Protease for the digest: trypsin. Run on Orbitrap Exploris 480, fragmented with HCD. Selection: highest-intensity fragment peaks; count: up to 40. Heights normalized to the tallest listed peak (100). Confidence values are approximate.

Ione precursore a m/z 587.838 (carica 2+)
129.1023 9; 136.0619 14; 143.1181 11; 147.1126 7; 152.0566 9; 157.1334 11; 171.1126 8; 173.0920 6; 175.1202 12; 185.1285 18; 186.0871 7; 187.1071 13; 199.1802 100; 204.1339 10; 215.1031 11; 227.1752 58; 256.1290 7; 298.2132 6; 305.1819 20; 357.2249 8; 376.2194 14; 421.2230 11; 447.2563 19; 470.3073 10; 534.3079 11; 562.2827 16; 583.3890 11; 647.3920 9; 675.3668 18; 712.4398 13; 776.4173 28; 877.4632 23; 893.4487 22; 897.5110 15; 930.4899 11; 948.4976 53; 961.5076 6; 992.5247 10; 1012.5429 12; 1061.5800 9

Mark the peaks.
- 147.1126: y_1 +K
- 204.1339: y_2 +G
- 305.1819: y_3 +T
- 376.2194: y_4 +A
- 447.2563: y_5 +A
- 562.2827: y_6 +D
- 675.3668: y_7 +L
- 776.4173: y_8 +T
- 877.4632: y_9 +T
- 948.4976: y_10 +A
- 1061.5800: y_11 +L
- 227.1752: b_2 +IL
- 298.2132: b_3 +A
- 129.1023: y_1-H2O
- 187.1071: y_2-NH3
- 930.4899: y_10-H2O
- 199.1802: a_2
- 157.1334: int LA-CO
- 173.0920: int AT
- 185.1285: int LA

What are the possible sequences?
1. ILATTLDAATGK, 0.99